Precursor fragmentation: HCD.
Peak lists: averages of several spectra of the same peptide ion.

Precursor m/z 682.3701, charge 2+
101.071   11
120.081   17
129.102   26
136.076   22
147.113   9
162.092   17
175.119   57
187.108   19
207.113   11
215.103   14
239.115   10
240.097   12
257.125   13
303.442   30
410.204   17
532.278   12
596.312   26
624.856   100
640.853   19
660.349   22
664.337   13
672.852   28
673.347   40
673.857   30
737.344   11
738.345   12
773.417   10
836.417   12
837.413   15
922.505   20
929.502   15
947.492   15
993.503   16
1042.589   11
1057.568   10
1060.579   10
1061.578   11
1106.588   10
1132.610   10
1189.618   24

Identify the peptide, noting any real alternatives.
1) DVARYTQLIER	99%

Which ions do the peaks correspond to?
101.071 [imm Q], 136.076 [imm Y], 175.119 [y1], 187.108 [a2], 215.103 [b2], 624.856 [y10++], 673.857 [prec-NH3++], 922.505 [y7], 947.492 [b8], 1060.579 [b9], 1061.578 [y8-NH3], 1132.610 [y9-NH3], 1189.618 [b10]

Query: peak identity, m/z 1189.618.
m/z 1189.618 is identified as b10, representing the first 10 residues (DVARYTQLIE), charge 1+.

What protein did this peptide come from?
Small ribosomal subunit protein uS15 (rpsO, P0ADZ4), residues 74 to 84.